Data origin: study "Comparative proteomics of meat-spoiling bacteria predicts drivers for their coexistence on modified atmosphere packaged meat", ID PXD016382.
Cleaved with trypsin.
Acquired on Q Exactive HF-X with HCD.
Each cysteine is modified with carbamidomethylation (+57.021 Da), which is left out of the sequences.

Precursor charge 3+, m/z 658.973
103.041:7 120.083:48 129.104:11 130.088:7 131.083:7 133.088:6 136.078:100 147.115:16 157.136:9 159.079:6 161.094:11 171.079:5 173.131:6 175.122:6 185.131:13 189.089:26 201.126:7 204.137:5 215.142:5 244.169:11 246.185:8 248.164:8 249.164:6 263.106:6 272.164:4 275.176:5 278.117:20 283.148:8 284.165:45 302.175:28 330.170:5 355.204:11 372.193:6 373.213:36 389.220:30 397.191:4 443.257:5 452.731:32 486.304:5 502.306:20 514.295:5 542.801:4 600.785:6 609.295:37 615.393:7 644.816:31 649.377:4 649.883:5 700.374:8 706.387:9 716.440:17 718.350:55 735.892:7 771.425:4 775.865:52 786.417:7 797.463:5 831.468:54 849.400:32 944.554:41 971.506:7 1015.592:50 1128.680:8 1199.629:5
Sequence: GGYFDFAPTDLGENCRR
Probability correct: 90%
Could also be: n/a
Molecular formula: C85H123N25O28S | Theoretical neutral mass: 1973.8690 Da | Bonds covered: 7 of 16 | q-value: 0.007 | Order taken from the database: G1-Y3, P8-D10, L11-R16
Fragment assignments: 136.078 imm(Y) | 718.350 y12(2+) | 775.865 y13(2+) | 120.083 imm(F) | 609.295 y10(2+) | 452.731 y7(2+) | 849.400 y14(2+) | 644.816 y11(2+) | 278.117 b3 | 600.785 y10-NH3(2+) | 175.122 y1 | 330.170 int(TDL)
Probably mixed in: TSLAIDTILNQK (2+, m/z 658.88): 147.115 y1 | 189.089 b2 | 275.176 y2 | 302.175 b3 | 373.213 b4 | 389.220 y3 | 502.306 y4 | 615.393 y5 | 716.440 y6 | 831.468 y7 | 944.554 y8 | 1015.592 y9 | 1128.680 y10